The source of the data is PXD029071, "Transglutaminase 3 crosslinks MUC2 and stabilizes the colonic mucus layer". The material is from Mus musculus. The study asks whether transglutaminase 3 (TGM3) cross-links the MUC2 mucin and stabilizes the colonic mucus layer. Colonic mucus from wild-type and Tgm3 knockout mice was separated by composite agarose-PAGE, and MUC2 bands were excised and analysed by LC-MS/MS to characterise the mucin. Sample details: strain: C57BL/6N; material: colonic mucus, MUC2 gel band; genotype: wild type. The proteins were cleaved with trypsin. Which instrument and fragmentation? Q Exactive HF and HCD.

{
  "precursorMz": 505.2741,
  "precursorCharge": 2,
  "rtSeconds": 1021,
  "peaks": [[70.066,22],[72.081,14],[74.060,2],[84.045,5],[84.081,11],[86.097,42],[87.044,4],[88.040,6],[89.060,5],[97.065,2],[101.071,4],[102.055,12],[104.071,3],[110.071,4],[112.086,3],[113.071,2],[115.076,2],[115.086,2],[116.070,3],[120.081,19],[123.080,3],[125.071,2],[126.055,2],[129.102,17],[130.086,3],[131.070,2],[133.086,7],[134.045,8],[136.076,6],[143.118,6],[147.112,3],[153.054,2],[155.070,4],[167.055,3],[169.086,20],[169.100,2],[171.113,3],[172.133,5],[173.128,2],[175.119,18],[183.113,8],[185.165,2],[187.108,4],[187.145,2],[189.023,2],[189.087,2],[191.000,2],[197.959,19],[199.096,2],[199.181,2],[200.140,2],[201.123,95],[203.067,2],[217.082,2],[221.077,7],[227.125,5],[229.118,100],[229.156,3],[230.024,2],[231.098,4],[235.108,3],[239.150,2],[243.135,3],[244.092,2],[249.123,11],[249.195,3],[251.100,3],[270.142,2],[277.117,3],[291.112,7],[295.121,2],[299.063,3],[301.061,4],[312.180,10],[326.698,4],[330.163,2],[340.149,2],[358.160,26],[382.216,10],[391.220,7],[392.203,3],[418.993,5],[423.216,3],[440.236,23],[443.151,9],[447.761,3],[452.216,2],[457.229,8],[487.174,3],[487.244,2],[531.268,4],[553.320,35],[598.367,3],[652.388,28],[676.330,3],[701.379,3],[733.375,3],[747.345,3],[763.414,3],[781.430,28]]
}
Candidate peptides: {"DLEVIQHR": "99%"}
PTMs: none
Elemental formula: C43H72N14O14
Calculated mass: 1008.5352 Da
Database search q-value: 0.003
Organism: Mus musculus
Precursor neutral mass: 1008.534 Da
Peptide ends: one end was not made by the enzyme
Peak identities: 175.119: y1 +R, 312.180: y2 +H, 440.236: y3 +Q, 553.320: y4 +I, 652.388: y5 +V, 326.698: y5++, 781.430: y6 +E, 391.220: y6++, 447.761: y7++ +L, 229.118: b2 +DL, 358.160: b3 +E, 457.229: b4 +V, 763.414: y6-H2O, 382.216: y6-H2O++, 340.149: b3-H2O, 88.040: a1, 201.123: a2, 330.163: a3, 243.135: int(LE), 72.081: imm(V), 84.045: imm(E-H2O), 86.097: imm(L/I), 101.071: imm(Q), 102.055: imm(E), 110.071: imm(H), 112.086: imm(R-NH3)